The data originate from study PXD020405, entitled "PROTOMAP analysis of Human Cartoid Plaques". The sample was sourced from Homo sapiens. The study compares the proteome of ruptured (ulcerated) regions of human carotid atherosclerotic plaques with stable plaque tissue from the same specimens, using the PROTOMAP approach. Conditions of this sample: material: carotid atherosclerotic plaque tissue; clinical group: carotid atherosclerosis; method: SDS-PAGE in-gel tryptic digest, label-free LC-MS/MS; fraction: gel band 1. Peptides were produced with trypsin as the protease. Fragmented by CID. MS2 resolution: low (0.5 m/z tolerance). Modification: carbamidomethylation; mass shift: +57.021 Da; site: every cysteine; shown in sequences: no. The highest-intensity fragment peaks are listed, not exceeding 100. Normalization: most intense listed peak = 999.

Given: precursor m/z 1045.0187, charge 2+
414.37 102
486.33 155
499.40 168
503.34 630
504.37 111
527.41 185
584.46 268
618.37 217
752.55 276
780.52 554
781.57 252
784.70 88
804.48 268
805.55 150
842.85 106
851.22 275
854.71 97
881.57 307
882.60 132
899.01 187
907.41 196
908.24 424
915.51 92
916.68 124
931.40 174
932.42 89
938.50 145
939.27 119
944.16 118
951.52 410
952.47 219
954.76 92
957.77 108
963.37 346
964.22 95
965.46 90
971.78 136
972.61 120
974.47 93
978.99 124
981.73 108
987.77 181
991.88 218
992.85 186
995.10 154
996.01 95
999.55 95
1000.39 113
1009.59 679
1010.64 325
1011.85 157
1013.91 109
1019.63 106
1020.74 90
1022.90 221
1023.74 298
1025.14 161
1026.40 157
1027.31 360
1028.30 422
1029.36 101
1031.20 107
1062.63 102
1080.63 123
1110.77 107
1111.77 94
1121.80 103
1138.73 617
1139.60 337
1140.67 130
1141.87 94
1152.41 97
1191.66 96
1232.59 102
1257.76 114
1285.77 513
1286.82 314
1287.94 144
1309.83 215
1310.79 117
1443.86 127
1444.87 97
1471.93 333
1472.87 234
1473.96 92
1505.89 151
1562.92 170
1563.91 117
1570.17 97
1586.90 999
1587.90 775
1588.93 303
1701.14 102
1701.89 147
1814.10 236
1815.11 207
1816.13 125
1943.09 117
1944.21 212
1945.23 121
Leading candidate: REQLGPVTQEFWDNLEK [0.99]
Modifications: none
Formula: C93H141N25O30
Calculated mass: 2088.0276 Da
Precursor error: -2.3 ppm
Explained intensity: 56%
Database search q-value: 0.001
Termini: one end was not made by the enzyme
Order not shown by the fragments: R1-Q3, P6-V7, N14-L15
Annotated peaks: y(4) at 503.34; y(5) at 618.37; y(6) at 804.48; y(7) at 951.52; y(8) at 1080.63; y(10) at 1309.83; y(12) at 1505.89; y(13) at 1562.92; b(3) at 414.37; b(4) at 527.41; b(5) at 584.46; b(7) at 780.52; b(8) at 881.57; b(9) at 1009.59; b(10) at 1138.73; b(11) at 1285.77; b(12) at 1471.93; b(13) at 1586.90; b(15) at 1814.10; b(16) at 1943.09; y(4)-NH3 at 486.33; y(8)-H2O at 1062.63; y(9)-NH3 at 1191.66; a(4) at 499.40; a(7) at 752.55; a(11) at 1257.76; a(12) at 1443.86; y(4) M+1 at 504.37; b(7) M+1 at 781.57; y(6) M+1 at 805.55; b(8) M+1 at 882.60; y(7) M+1 at 952.47; b(9) M+1 at 1010.64; b(10) M+1 at 1139.60; b(11) M+1 at 1286.82; y(10) M+1 at 1310.79; b(12) M+1 at 1472.87; y(13) M+1 at 1563.91; b(13) M+1 at 1587.90; b(15) M+1 at 1815.11